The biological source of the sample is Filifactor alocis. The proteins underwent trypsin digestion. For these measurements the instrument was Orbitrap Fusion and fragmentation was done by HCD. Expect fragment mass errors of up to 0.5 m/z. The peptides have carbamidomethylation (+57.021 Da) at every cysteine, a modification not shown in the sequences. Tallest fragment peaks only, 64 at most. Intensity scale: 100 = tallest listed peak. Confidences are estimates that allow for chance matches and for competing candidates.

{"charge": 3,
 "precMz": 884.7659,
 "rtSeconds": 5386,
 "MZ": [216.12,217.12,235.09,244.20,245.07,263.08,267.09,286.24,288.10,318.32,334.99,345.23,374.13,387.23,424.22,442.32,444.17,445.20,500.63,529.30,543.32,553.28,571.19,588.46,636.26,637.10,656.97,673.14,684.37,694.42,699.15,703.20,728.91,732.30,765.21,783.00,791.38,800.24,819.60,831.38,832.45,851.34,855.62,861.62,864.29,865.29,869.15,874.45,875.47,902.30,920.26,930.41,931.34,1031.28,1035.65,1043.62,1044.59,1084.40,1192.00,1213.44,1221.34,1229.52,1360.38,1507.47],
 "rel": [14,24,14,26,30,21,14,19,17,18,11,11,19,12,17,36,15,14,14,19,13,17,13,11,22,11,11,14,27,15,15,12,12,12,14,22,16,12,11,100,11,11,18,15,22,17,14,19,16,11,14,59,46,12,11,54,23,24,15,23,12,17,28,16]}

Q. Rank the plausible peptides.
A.
#1 MLEMANTEAETTTGEIVFIEPTPK [99%]

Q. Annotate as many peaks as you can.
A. y2 (244.20); y3 (345.23); y4 (442.32); y5 (571.19); y5(2+) (286.24); y6 (684.37); y8 (930.41); y9 (1043.62); y11 (1229.52); b2 (245.07); b3 (374.13); b7 (791.38); b8 (920.26); b11 (1221.34); y4-H2O (424.22); y5-H2O (553.28); a2 (217.12); y7 or y15(2+) (831.38); b8-H2O or b17-H2O(2+) (902.30); y9 iso1 (1044.59)

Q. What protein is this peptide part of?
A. Uncharacterized protein (HMPREF0389_00486, D6GSC9), residues 17 to 40.

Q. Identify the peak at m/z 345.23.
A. The peak at m/z 345.23 is the ion y3, which here means the last 3 residues (TPK), charge 1+.